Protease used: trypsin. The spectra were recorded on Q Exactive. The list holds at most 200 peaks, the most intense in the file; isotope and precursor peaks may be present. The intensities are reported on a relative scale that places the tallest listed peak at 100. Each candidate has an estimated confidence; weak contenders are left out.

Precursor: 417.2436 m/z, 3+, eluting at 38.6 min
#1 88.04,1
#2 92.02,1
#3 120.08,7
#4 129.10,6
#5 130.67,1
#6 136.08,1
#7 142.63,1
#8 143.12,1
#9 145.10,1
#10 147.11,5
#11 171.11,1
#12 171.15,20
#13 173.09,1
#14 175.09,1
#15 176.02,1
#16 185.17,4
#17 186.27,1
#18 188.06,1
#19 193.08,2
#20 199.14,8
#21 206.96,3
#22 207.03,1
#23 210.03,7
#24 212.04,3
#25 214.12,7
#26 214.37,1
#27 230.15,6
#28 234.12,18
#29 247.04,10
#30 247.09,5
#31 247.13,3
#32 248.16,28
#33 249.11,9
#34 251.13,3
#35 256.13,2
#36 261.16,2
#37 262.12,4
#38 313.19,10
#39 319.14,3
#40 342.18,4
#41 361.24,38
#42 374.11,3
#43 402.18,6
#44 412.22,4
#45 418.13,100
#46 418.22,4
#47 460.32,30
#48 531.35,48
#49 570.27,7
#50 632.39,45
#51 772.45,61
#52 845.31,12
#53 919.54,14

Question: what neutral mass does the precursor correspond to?
The neutral mass is 1248.709 Da, from (m/z − 1.00728) × 3.

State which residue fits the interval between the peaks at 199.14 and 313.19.
Gap 114.05: asparagine (N), residue mass 114.04.

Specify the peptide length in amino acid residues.
12 residues.

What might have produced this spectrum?
1) VVNFGTTAVITK | 99%

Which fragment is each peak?
120.08 [Imm-F]; 129.10 [y1-H2O]; 143.12 [internal-AV-CO]; 145.10 [internal-TA-CO]; 147.11 [y1]; 171.11 [internal-AV]; 171.15 [a2]; 173.09 [internal-TA]; 199.14 [b2]; 214.12 [internal-VN]; 230.15 [y2-H2O]; 234.12 [internal-NF-CO]; 248.16 [y2]; 262.12 [internal-NF]; 313.19 [b3]; 319.14 [internal-NFG]; 361.24 [y3]; 460.32 [y4]; 531.35 [y5]; 632.39 [y6]; 772.45 [y8-H2O]; 919.54 [y9-H2O]

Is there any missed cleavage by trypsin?
None.

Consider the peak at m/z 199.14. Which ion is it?
You are looking at b2 at m/z 199.14, which corresponds to the first 2 residues (VV), charge 1+.